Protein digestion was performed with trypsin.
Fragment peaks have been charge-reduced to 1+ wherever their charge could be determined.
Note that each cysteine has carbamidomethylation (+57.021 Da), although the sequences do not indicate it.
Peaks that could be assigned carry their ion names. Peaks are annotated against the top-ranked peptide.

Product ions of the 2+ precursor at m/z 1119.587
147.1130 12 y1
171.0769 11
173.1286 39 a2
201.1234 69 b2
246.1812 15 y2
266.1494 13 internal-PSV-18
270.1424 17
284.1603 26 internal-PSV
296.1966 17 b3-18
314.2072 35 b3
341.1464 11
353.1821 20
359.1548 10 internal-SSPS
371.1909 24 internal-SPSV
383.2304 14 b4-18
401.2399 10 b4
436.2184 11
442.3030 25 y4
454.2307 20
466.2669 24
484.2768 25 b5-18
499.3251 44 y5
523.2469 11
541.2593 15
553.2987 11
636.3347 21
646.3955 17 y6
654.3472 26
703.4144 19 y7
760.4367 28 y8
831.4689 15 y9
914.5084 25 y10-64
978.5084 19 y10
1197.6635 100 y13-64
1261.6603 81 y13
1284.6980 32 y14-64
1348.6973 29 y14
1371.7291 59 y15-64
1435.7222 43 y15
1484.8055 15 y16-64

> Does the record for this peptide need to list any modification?
Yes, the following: oxidation on M14.

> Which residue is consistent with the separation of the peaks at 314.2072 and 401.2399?
The match is serine (S): gap 87.0327, residue mass 87.0320.

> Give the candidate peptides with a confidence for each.
SILSTSTLSSPSVM[+15.9949]AGGFGPVVK (very strong)

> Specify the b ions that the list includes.
b2, b3 and b4.

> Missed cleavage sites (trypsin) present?
Zero missed sites.

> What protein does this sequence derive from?
Carnitine O-palmitoyltransferase 2, mitochondrial (LOC118265397, A0A9R0EHN1, Spodoptera frugiperda), residues 583 to 605.

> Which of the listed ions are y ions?
y1, y2, y4, y5, y6, y7, y8, y9, y10, y13, y14 and y15.